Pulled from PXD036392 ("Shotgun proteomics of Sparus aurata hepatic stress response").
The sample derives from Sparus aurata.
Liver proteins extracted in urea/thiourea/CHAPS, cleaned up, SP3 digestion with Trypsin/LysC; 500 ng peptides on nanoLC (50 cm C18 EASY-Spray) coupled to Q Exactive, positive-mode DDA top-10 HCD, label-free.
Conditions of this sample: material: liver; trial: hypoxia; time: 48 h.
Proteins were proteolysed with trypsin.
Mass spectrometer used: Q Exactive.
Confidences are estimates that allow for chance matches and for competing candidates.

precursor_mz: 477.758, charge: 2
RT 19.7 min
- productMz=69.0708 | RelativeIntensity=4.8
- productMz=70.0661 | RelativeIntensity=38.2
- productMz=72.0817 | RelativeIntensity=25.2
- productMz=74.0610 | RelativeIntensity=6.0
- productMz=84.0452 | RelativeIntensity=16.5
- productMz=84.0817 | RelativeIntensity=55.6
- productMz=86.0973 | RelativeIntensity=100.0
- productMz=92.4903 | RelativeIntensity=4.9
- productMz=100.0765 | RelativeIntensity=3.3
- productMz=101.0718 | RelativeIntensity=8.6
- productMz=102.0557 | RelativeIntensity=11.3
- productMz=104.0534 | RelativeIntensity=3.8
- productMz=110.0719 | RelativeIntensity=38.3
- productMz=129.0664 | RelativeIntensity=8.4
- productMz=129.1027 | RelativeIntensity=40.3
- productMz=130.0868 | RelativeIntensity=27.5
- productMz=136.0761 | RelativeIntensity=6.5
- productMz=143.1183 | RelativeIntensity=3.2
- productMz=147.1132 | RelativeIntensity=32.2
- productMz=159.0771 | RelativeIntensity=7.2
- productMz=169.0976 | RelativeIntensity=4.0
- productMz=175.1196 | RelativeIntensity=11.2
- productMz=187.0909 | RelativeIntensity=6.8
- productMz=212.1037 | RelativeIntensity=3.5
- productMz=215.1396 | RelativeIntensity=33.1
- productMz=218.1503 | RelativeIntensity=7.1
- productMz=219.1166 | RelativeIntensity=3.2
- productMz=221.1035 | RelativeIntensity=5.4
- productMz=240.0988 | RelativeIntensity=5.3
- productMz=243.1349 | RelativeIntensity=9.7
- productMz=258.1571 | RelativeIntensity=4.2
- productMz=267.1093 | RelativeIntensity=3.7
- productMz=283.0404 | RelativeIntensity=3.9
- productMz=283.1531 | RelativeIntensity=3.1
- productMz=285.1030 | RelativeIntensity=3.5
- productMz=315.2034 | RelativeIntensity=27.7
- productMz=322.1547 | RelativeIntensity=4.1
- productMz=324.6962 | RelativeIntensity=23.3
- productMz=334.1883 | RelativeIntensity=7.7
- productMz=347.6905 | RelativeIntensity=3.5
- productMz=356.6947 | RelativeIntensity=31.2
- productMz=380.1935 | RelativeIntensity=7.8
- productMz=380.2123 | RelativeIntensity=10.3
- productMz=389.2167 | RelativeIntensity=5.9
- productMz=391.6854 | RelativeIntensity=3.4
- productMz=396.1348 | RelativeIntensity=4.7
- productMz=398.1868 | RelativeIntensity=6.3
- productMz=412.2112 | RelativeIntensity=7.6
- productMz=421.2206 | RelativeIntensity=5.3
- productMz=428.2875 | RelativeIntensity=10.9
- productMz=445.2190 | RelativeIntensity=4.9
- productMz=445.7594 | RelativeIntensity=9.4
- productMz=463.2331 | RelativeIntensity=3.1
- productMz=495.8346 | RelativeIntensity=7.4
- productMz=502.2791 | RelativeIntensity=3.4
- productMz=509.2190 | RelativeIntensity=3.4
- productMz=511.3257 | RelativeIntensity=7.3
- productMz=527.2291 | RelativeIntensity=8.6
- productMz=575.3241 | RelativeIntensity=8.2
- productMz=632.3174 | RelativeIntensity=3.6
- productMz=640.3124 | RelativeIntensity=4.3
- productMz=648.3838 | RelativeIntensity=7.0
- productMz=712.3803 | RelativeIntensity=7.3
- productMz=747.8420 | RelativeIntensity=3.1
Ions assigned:
imm P 70.0661
imm E-H2O 84.0452
imm K-NH3 84.0817
imm L/I 86.0973
imm E 102.0557
imm M 104.0534
imm H 110.0719
y1-H2O 129.1027
y1-NH3 130.0868
y1 147.1132
int. PA 169.0976
a2 215.1396
y2 218.1503
b2 243.1349
int. EH 267.1093
int. HM[+15.9949] 285.1030
y3 315.2034
y6-CH4SO^2+ 324.6962
y6^2+ 356.6947
b3 380.1935
y7-CH4SO^2+ 389.2167
int. HM[+15.9949]L 398.1868
y7-H2O^2+ 412.2112
y7^2+ 421.2206
y4 428.2875
precursor-CH4SO^2+ 445.7594
b4-CH4SO 463.2331
b4-H2O 509.2190
y5-CH4SO 511.3257
b4 527.2291
y5 575.3241
b5 640.3124
y6-CH4SO 648.3838
y6 712.3803
ID: IEHM[+15.9949]LPAK (confidence 0.99)
Mods: oxidation on M4
Bond coverage: 7 of 7
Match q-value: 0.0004
Protein match: Mitochondrial pyruvate carrier (MPC2, A0A671V4Z2)
Protein's organism: Sparus aurata
Order not shown by the fragments: none